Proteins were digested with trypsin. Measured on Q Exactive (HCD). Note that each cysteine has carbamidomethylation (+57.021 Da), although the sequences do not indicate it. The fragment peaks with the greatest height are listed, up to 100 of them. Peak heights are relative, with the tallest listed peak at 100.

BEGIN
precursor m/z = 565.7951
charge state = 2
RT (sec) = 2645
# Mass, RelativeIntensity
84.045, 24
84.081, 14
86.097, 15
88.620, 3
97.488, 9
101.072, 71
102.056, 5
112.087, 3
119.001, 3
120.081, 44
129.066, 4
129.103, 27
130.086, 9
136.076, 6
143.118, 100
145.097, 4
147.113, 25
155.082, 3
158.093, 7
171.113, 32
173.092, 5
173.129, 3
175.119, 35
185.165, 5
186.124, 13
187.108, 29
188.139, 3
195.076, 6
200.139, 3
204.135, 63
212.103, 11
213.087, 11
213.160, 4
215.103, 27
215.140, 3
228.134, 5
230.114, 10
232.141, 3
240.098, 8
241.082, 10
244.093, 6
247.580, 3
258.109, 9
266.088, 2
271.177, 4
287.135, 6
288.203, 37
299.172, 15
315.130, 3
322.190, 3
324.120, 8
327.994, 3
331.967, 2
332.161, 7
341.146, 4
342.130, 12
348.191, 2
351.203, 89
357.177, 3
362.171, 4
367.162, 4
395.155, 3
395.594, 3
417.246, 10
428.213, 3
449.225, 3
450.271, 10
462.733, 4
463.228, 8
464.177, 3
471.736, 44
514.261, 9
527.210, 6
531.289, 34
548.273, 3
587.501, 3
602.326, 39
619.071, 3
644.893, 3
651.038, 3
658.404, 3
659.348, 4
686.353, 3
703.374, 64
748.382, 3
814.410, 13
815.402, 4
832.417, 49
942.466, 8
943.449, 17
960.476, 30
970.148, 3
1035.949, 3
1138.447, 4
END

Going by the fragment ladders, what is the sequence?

A neutral mass of 1129.576 Da follows from the precursor at m/z 565.7951 with charge 2+.

y-ion series, C-terminus onward, starting at 19.018 (water plus a proton):
y1 175.119: +156.101 = R
y2 288.203: +113.084 = L/I
y3 417.246: +129.043 = E
y4 531.289: +114.043 = N
y5 602.326: +71.037 = A
y6 703.374: +101.048 = T
y7 832.417: +129.043 = E
y8 960.476: +128.059 = Q
Last y ion to whole peptide (MH+): 170.11 = maybe A + V, or G + L/I; order not shown

Beginning at a proton (1.007), read the b ions from the N-terminus:
b2 171.113: +170.106 = maybe A + V, or G + L/I; order not shown
b3 299.172: +128.059 = Q
b4 428.213: +129.041 = E

The steps fix [170.106 Da]QETANELR, where a mass stands for residues that they leave open. Read L as L or I.

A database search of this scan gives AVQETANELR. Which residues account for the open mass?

170.106 = AV (calculated 170.106)
Whole peptide: calculated 1129.573 Da, measured 1129.576.

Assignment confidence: firm
Assigned peaks: 84.045 (imm E-H2O) | 86.097 (imm L/I) | 101.072 (imm Q) | 102.056 (imm E) | 112.087 (imm R-NH3) | 143.118 (a2) | 145.097 (int TA-CO) | 155.082 (int TA-H2O) | 158.093 (y1-NH3) | 171.113 (b2) | 173.092 (int TA) | 175.119 (y1) | 200.139 (int VQ-CO) | 228.134 (int VQ) | 230.114 (int QE-CO) | 240.098 (int QE-H2O) | 244.093 (int NE) | 258.109 (int QE) | 271.177 (a3) | 287.135 (int TAN) | 288.203 (y2) | 299.172 (b3) | 315.130 (int ANE) | 357.177 (int VQE) | 417.246 (y3) | 428.213 (b4) | 471.736 (y8-H2O(2+)) | 514.261 (y4-NH3) | 531.289 (y4) | 602.326 (y5) | 686.353 (y6-NH3) | 703.374 (y6) | 814.410 (y7-H2O) | 832.417 (y7) | 942.466 (y8-H2O) | 943.449 (y8-NH3) | 960.476 (y8)